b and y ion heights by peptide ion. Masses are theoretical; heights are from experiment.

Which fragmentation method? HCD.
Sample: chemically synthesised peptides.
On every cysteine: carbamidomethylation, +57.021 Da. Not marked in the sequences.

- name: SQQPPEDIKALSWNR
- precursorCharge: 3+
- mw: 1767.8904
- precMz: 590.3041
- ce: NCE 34
175.12 (175) y1
216.10 (468) b2
289.16 (23) y2
338.18 (24) y5^2+
344.16 (110) b3
437.75 (50) y7^2+
475.24 (65) y3
494.29 (70) y8^2+
551.80 (22) y9^2+
562.27 (184) y4
616.33 (35) y10^2+
664.85 (355) y11^2+
675.36 (183) y5
713.38 (1000) y12^2+
746.39 (381) y6
874.49 (195) y7
987.57 (109) y8
1102.60 (74) y9
1328.70 (129) y11

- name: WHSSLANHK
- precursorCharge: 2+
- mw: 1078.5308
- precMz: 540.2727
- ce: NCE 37
147.11 (675) y1
284.17 (362) y2
324.15 (1000) b2
398.21 (102) y3
447.23 (251) y8^2+
669.37 (66) y6
756.40 (434) y7

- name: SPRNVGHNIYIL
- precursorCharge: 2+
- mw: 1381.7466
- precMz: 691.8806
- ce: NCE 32
132.10 (61) y1
245.19 (97) y2
374.70 (141) b7^2+
431.72 (1000) b8^2+
488.26 (657) b9^2+
554.30 (27) b5
569.79 (459) b10^2+
611.33 (44) b6
626.33 (110) b11^2+
748.38 (76) b7
862.43 (106) b8
975.51 (87) b9

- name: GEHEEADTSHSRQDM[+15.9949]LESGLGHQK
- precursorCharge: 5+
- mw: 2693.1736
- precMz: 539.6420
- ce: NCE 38
147.11 (231) y1
187.07 (181) b2
206.62 (161) y3^2+
235.13 (156) y4^2+
275.17 (288) y2
324.13 (352) b3
363.70 (97) y7^2+
412.23 (245) y3
435.17 (63) b8^2+
453.17 (171) b4
469.25 (1000) y4
527.22 (424) b14^3+
576.23 (625) b15^3+
580.28 (213) y15^3+
582.22 (314) b5
582.34 (112) y5
639.36 (264) y6
653.25 (122) b6
656.94 (140) b17^3+
726.39 (391) y7
768.28 (273) b7
790.32 (161) b14^2+
855.43 (149) y8
863.84 (237) b15^2+

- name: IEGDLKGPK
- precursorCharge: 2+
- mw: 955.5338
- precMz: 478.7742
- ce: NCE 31
147.11 (18) y1
243.13 (266) b2
244.17 (25) y2
271.69 (10) y5^2+
300.16 (15) b3
301.19 (216) y3
329.20 (2) y6^2+
357.71 (47) y7^2+
415.18 (39) b4
422.23 (79) y8^2+
429.28 (69) y4
528.27 (3) b5
542.37 (167) y5
656.36 (2) b6
657.39 (36) y6
713.38 (3) b7
714.41 (1000) y7
843.46 (726) y8

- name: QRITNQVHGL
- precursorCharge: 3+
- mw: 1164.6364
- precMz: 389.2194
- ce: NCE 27
132.10 (113) y1
143.09 (25) b2^2+
189.12 (152) y2
199.63 (32) b3^2+
213.13 (13) y4^2+
250.15 (56) b4^2+
277.16 (54) y5^2+
285.17 (364) b2
307.17 (107) b5^2+
326.18 (1000) y3
334.18 (68) y6^2+
371.20 (53) b6^2+
398.25 (290) b3
425.25 (522) y4
489.27 (32) b8^2+
499.30 (383) b4
517.78 (74) b9^2+
519.30 (119) y9^2+
553.31 (282) y5
613.34 (362) b5
667.35 (262) y6
741.40 (59) b6
768.40 (55) y7
840.47 (32) b7
881.48 (13) y8

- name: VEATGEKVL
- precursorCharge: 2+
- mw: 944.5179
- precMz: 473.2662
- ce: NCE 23
132.10 (141) y1
229.12 (909) b2
231.17 (42) y2
300.16 (177) b3
323.69 (10) y6^2+
358.18 (18) b7^2+
359.21 (30) y7^2+
359.27 (43) y3
401.20 (58) b4
407.72 (70) b8^2+
423.73 (28) y8^2+
458.22 (9) b5
488.31 (20) y4
545.33 (190) y5
587.27 (25) b6
646.38 (254) y6
715.36 (92) b7
717.41 (1000) y7
814.43 (161) b8
846.46 (167) y8

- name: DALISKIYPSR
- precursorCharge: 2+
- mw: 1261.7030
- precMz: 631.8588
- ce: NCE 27
175.12 (67) y1
187.07 (193) b2
262.15 (12) y2
300.16 (1000) b3
359.20 (235) y3
382.23 (37) y6^2+
413.24 (263) b4
425.74 (147) y7^2+
482.28 (379) y8^2+
500.27 (109) b5
522.27 (400) y4
538.83 (314) y9^2+
574.35 (269) y10^2+
628.37 (42) b6
635.35 (514) y5
741.45 (134) b7
763.45 (224) y6
850.48 (838) y7
904.51 (63) b8
963.56 (224) y8
1076.65 (24) y9
1088.60 (6) b10

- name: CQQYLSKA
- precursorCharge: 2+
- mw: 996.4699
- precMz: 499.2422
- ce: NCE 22
218.15 (520) y2
289.10 (906) b2
305.18 (1000) y3
355.20 (23) y6^2+
417.16 (501) b3
418.27 (472) y4
419.23 (27) y7^2+
454.72 (269) b7^2+
580.22 (482) b4
581.33 (642) y5
693.30 (525) b5
709.39 (985) y6
780.33 (434) b6
837.45 (88) y7

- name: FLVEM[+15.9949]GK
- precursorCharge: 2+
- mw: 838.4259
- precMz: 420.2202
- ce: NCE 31
147.11 (236) y1
204.13 (87) y2
261.16 (277) b2
351.17 (246) y3
480.21 (310) y4
579.28 (1000) y5
692.36 (278) y6

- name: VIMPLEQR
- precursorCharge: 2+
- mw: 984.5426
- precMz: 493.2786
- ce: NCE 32
175.12 (82) y1
213.16 (511) b2
303.18 (120) y2
321.68 (330) y5^2+
344.20 (10) b3
387.20 (103) y6^2+
432.22 (58) y3
545.30 (91) y4
642.36 (1000) y5
773.40 (641) y6
886.48 (49) y7

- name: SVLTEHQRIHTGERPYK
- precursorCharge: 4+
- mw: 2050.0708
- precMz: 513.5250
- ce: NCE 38
147.11 (330) y1
187.11 (569) b2
300.19 (41) b3
310.18 (83) y2
407.23 (222) y3
496.92 (47) b13^3+
507.94 (668) y12^3+
550.95 (145) y13^3+
563.33 (111) y4
584.64 (600) y14^3+
622.33 (499) y15^3+
628.85 (438) y10^2+
680.36 (54) b12^2+
692.37 (46) y5
692.88 (804) y11^2+
749.39 (350) y6
761.41 (1000) y12^2+
825.93 (629) y13^2+
850.44 (556) y7
876.45 (554) y14^2+
987.50 (149) y8
1100.58 (127) y9

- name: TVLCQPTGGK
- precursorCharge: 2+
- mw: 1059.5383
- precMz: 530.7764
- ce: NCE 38
147.11 (76) y1
201.12 (425) b2
204.13 (60) y2
261.16 (204) y3
314.21 (29) b3
362.20 (125) y4
374.18 (30) y7^2+
430.72 (9) y8^2+
459.26 (1000) y5
587.31 (79) y6
747.35 (288) y7
860.43 (392) y8